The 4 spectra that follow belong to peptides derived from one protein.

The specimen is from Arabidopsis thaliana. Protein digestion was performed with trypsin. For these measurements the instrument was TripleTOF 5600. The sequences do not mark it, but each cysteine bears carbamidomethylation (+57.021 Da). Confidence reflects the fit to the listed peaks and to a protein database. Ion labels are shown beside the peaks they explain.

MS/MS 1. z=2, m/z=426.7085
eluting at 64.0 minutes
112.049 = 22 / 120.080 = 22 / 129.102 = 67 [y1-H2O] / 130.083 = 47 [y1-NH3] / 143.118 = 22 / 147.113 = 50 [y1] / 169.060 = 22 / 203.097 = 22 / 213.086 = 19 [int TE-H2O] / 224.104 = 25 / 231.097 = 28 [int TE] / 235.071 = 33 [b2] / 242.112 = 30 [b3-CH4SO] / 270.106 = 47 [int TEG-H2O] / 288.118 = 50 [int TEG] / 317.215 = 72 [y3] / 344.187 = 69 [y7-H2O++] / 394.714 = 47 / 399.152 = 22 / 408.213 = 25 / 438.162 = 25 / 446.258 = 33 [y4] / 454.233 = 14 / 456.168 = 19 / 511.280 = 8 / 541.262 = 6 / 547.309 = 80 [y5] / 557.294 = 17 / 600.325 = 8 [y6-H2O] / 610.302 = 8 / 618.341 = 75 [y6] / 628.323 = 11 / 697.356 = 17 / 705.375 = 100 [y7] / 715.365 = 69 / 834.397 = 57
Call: M[Oxidation]SATEGLK
Conf.: 99%

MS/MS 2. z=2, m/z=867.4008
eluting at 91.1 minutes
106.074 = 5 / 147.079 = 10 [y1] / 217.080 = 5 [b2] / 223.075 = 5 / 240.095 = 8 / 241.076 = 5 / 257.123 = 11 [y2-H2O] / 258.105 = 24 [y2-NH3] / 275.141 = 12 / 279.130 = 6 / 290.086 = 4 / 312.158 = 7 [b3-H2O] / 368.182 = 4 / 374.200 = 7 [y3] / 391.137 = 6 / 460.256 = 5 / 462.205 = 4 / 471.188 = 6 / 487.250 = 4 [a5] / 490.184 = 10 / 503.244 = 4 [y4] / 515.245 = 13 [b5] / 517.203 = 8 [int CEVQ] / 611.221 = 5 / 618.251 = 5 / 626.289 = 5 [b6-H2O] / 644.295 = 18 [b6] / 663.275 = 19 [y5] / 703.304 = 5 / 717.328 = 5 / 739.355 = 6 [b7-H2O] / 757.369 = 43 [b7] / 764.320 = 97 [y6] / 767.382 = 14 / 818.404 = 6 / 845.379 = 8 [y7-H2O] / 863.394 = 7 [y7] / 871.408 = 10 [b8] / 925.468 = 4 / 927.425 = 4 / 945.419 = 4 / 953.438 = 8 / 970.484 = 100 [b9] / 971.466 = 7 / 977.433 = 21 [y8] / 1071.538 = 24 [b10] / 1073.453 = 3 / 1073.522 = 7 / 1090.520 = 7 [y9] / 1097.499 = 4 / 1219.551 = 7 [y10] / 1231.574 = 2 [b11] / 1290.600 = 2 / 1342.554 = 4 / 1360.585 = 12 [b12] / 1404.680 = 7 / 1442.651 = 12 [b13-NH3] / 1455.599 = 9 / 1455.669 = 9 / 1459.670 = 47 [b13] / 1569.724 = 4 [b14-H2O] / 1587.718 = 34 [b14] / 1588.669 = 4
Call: DTLGQEINVTCEVQQ
Conf.: 99%

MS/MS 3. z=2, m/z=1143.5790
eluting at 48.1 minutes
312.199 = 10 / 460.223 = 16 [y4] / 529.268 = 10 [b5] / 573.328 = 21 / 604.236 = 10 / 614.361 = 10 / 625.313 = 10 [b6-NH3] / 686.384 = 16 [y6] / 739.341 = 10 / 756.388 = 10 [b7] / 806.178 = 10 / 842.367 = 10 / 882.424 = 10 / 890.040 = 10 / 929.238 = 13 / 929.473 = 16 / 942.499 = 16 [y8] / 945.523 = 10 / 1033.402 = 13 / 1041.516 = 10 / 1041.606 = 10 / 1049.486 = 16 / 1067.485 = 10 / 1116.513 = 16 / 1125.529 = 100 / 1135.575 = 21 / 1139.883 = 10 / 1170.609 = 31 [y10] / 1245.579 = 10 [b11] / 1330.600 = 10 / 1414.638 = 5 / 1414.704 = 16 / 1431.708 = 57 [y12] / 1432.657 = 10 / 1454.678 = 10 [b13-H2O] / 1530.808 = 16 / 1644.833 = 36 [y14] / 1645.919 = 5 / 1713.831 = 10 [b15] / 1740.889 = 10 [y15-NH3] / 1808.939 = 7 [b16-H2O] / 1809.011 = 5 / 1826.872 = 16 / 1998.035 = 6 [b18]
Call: TLGQEINVTCEVQQLLGNNR
Conf.: 99%

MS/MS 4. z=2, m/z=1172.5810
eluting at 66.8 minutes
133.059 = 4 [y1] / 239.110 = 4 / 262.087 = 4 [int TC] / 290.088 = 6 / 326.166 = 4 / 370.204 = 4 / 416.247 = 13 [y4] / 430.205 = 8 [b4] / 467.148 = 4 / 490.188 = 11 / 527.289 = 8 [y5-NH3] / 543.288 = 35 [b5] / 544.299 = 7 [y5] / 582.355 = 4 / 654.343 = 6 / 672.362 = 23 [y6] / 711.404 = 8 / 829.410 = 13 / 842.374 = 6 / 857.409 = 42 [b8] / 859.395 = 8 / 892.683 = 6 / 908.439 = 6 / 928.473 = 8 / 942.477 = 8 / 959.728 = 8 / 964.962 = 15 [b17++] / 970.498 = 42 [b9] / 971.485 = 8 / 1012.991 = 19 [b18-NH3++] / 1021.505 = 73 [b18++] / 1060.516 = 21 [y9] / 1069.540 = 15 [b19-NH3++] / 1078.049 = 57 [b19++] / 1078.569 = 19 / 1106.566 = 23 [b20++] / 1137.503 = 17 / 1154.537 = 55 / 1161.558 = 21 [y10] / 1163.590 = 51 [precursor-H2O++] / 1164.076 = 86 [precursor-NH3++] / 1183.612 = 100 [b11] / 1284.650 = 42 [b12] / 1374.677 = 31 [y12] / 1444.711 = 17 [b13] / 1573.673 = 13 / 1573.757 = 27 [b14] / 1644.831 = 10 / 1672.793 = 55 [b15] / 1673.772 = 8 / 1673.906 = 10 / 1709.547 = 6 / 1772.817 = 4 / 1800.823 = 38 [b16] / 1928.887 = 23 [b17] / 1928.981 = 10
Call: GRDTLGQEINVTCEVQQLLGN
Conf.: 99%

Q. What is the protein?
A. ATP synthase subunit beta, chloroplastic (atpB, P19366).

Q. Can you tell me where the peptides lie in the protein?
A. GRDTLGQEINVTCEVQQLLGN (51-71), DTLGQEINVTCEVQQ (53-67), TLGQEINVTCEVQQLLGNNR (54-73), MSATEGLK (79-86).

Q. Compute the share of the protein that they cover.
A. They account for 31 of the protein's 498 residues (6%).